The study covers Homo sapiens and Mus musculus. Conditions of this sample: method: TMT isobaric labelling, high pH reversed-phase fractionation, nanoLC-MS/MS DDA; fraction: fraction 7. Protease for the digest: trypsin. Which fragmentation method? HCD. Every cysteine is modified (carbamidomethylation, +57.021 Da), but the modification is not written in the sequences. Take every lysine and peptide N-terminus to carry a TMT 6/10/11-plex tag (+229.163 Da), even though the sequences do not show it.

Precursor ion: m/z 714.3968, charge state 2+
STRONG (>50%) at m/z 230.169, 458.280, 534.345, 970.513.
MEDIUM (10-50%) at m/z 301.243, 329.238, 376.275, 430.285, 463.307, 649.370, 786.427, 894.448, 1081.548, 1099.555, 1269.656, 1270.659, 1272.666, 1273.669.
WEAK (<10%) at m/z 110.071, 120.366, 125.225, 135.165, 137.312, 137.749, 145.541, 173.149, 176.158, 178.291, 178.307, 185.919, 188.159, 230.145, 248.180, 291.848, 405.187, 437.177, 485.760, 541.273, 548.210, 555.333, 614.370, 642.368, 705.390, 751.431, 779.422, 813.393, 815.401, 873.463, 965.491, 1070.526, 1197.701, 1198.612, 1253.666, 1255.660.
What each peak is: cleaved tag 230.169 | b2 458.280 | y7 970.513 | y3 534.345 | b1 329.238 | a1 301.243 | b6 894.448 | y4 649.370 | a2 430.285 | y1 376.275 | y8 1099.555 | y2 463.307 | y5 786.427 | y8-H2O 1081.548 | y6 873.463 | prec-H2O++ 705.390 | y7++ 485.760 | y8-H2O++ 541.273 | b5 779.422 | a5 751.431 | b4 642.368 | b3 555.333 | a4 614.370 | imm. H 110.071 | int(PSHD) 437.177 | b7 965.491
ID: VEPSHDASK, near certain, 99%
PTMs: only the fixed ones
Chemical formula: C56[13C]8H104N14[15N]2O20
Monoisotopic mass: 1426.7822 Da
Matched intensity: 74%
Stretches of unproven order: none